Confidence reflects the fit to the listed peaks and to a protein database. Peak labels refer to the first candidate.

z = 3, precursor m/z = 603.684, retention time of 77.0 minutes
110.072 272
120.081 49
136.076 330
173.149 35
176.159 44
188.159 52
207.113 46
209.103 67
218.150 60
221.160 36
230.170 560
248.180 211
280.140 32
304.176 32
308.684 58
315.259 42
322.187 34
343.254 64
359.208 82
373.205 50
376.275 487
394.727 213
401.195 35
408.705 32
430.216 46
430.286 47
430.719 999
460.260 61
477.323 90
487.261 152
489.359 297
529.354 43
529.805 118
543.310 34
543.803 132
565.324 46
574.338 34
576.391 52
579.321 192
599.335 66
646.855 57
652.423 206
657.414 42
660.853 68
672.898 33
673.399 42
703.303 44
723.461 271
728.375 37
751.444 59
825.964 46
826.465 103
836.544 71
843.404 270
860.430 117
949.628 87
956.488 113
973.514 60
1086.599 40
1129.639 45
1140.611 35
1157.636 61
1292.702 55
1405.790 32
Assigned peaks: 376.28 y1, 489.36 y2, 652.42 y3, 723.46 y4, 836.54 y5, 949.63 y6, 460.26 b2, 308.68 b3++, 373.21 b4++, 860.43 b5, 430.72 b5++, 973.51 b6, 487.26 b6++, 1086.60 b7, 543.80 b7++, 1157.64 b8, 579.32 b8++, 660.85 b9++, 599.34 b3-NH3, 728.38 b4-NH3, 843.40 b5-NH3, 956.49 b6-NH3, 1140.61 b8-NH3, 1129.64 a8, 136.08 Y immonium, 230.17 cleaved tag
Sequence: [TMT6plex]-TEREDLIAYLK[TMT6plex] - 99%
Mods: a TMT 6/10/11-plex tag on the N-terminus and a TMT 6/10/11-plex tag on K11; Formula: C76[13C]8H139N17[15N]2O24; Calculated mass: 1808.0449 Da; Intensity explained: 66%; Bonds covered: 9 of 10; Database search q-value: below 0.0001; Protein: Cytochrome c (CYCS, P00004); Residues: 90-100; Measured neutral mass: 1808.030 Da

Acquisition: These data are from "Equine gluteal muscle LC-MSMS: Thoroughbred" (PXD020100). Sample source (organism): Equus caballus. Conditions of this sample: strain: Thoroughbred; material: gluteus medius muscle; mixed groups: 5 RER-susceptible and 5 control horses in one TMT11 multiplex. Proteins were subjected to digestion with trypsin. Recorded on Q Exactive HF.